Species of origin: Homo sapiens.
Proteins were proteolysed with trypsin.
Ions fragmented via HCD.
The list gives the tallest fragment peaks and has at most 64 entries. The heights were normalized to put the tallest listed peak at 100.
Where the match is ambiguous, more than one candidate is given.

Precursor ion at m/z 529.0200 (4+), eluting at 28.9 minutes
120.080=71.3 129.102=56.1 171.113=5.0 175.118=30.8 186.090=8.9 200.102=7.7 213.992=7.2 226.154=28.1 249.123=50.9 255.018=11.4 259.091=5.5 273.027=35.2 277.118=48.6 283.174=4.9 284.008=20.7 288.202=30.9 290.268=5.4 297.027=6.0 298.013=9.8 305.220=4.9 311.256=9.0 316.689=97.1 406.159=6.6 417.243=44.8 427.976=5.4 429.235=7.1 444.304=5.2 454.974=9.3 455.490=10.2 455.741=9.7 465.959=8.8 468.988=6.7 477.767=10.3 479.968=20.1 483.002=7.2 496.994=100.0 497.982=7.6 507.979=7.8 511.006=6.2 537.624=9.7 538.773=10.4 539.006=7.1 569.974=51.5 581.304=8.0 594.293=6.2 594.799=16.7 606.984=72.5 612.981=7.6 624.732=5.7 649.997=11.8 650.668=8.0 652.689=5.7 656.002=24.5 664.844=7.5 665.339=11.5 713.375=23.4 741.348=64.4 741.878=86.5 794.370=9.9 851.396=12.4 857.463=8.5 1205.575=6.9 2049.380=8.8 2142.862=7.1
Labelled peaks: 120.08 is imm. F | 175.12 is y1 | 226.15 is internal-PK | 249.12 is a2 | 259.09 is internal-EE | 277.12 is b2 | 283.17 is internal-PKG | 288.20 is y2 | 316.69 is y5++ | 406.16 is b3 | 417.24 is y3 | 537.62 is y14+++ | 569.97 is y15+++ | 612.98 is y16+++ | 656.00 is y17+++ | 664.84 is y11++ | 713.38 is y12++ | 741.35 is b13++ | 741.88 is y13++
Matches:
1) FEEPKGPPARQEDSKELR (prob. 99%)
Elemental formula: C91H145N27O31
Monoisotopic mass: 2112.0600 Da
Share of listed intensity explained: 53%
Protein: Protein chibby homolog 2 (CBY2, Q8NA61)
Residues: 308-325
Protein's organism: Homo sapiens